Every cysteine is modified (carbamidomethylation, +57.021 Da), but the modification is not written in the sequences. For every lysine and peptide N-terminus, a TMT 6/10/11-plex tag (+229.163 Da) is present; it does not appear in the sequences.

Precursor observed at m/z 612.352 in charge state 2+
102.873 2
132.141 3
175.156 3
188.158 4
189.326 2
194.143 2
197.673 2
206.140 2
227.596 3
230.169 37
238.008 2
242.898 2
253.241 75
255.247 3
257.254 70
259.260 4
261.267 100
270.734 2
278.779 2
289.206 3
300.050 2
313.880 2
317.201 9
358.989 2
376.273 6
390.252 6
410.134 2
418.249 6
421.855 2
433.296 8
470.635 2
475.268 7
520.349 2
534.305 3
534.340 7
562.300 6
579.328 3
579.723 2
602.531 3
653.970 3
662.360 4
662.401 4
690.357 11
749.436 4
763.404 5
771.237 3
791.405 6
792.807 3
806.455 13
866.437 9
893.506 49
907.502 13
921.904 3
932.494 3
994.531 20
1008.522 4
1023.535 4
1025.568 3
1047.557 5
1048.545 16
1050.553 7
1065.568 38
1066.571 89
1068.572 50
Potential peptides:
  STGSQTGK, fairly high, 90%
Molecular formula: C45[13C]8H92N12[15N]2O18
Share of listed intensity explained: 20%
Bonds covered: 7 of 7
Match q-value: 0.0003
From protein: Chromo domain-containing protein (MGAL_10B082718, A0A8B6CJE0)
Precursor neutral mass: 1222.689 Da
Residues the ladder does not order: none
Peak assignments:
m/z 230.169: whole tag
m/z 289.206: a1
m/z 317.201: b1
m/z 376.273: y1
m/z 390.252: a2
m/z 418.249: b2
m/z 433.296: y2
m/z 475.268: b3
m/z 534.305: a4
m/z 534.340: y3
m/z 562.300: b4
m/z 662.360: a5
m/z 662.401: y4
m/z 690.357: b5
m/z 749.436: y5
m/z 791.405: b6
m/z 806.455: y6
m/z 907.502: y7

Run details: Sample origin: Mytilus galloprovincialis. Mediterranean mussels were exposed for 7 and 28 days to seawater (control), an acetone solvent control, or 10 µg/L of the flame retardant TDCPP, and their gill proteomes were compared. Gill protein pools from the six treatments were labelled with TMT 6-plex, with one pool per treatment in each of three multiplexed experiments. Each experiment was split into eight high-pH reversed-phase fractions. Enzyme: trypsin. Mass spectrometer used: LTQ Orbitrap Elite.